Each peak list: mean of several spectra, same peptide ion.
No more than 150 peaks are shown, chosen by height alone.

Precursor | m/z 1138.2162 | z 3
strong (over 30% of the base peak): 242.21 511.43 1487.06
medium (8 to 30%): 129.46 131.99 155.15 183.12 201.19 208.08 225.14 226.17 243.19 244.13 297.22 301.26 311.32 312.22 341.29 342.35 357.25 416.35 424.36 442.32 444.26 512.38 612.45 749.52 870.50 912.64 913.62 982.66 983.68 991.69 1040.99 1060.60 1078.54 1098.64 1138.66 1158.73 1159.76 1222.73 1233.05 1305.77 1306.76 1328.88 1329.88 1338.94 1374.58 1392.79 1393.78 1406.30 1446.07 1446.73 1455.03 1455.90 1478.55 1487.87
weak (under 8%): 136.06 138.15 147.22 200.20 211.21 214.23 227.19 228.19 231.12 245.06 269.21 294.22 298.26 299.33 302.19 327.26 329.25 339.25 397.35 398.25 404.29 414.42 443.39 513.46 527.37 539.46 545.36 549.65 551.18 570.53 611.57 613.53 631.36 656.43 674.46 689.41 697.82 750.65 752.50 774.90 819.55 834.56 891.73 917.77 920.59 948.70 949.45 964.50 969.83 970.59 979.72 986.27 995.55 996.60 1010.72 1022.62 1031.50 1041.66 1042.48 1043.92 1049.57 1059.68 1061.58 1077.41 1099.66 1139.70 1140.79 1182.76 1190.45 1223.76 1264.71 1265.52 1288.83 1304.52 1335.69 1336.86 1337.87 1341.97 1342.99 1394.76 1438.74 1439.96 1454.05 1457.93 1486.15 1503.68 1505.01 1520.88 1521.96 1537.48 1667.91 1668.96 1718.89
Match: LQVTPGAAFTEC[Carbamidomethyl]NELNFQGLYM[Oxidation]YHTPLGPK
Estimated probability: 99%
PTMs: carbamidomethylation on C12 and oxidation on M22
Share of listed intensity explained: 34%
Cleavages seen: 17 of 29
Peak labels:
- Y immonium, 136.06
- y1, 147.22
- a2, 214.23
- b2-17, 225.14
- y2-18, 226.17
- b2, 242.21
- y3, 301.26
- b3, 341.29
- y4-17, 397.35
- b4-18, 424.36
- b4, 442.32
- y5, 511.43
- y5 13C, 512.38
- b5, 539.46
- y6, 612.45
- y6 13C, 613.53
- y7, 749.52
- y7 13C, 750.65
- y8, 912.64
- y9, 1059.68
- y18-18^2+, 1060.60
- b11-17, 1098.64
- b11-17 13C, 1099.66
- y10, 1222.73
- y10 13C, 1223.76
- y21^2+, 1264.71
- y11, 1335.69
- y12, 1392.79
- y12 13C, 1393.78
- y13, 1520.88
- y13 13C, 1521.96
- y14, 1667.91
- y14 13C, 1668.96

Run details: The biological source of the sample is Zea mays. Peptide fragmentation: HCD. Low-resolution MS/MS; allow 0.5 m/z on fragment masses.